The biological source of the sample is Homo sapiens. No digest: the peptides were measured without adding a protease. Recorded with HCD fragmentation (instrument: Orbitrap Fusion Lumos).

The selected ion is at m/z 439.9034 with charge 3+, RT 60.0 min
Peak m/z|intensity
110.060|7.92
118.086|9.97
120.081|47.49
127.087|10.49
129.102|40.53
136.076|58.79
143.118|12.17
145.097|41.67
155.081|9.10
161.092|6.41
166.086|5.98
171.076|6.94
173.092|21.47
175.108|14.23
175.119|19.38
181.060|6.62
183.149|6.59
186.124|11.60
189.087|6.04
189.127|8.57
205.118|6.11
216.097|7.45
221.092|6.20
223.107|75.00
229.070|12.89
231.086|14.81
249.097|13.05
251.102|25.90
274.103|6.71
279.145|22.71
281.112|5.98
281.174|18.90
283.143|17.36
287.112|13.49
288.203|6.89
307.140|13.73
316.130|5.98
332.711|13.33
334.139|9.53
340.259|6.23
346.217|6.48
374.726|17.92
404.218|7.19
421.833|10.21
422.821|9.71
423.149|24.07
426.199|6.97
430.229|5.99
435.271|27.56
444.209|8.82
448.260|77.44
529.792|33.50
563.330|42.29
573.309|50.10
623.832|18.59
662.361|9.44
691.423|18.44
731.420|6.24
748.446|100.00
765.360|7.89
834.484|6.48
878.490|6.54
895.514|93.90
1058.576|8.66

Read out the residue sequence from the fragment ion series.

The precursor has m/z 439.9034 and charge 3+, which gives a neutral mass of 1316.688 Da.

Beginning at water plus a proton (19.018), read the y ions from the C-terminus:
y1 175.119: +156.101 = R
y2 288.203: +113.084 = L/I
y3 435.271: +147.068 = F
y4 563.330: +128.059 = Q
y5 691.423: +128.093 = K
y6 748.446: +57.023 = G
y7 895.514: +147.068 = F
y8 1058.576: +163.062 = Y
From the final y ion to the whole peptide (MH+): 259.12 = a gap that could be C + R, or K + M

These steps get as far as <259.12>YFGKQFLR, leaving the gaps open. Any L could be I.

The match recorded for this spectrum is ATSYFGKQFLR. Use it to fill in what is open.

ATS weighs 259.117, for the gap of 259.12.
The whole peptide comes to 1316.688 Da, against 1316.688 measured.

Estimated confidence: 0.99
Ion assignments:
120.081,imm F
136.076,imm Y
145.097,a2
155.081,b2-H2O
161.092,int. TS-CO
171.076,int. TS-H2O
173.092,b2
175.119,y1
186.124,int. GK
189.087,int. TS
223.107,int. SY-CO
251.102,int. SY
288.203,y2
346.217,y5²⁺
374.726,y6²⁺
435.271,y3
448.260,y7²⁺
529.792,y8²⁺
563.330,y4
573.309,y9²⁺
623.832,y10²⁺
691.423,y5
731.420,y6-NH3
748.446,y6
878.490,y7-NH3
895.514,y7
1058.576,y8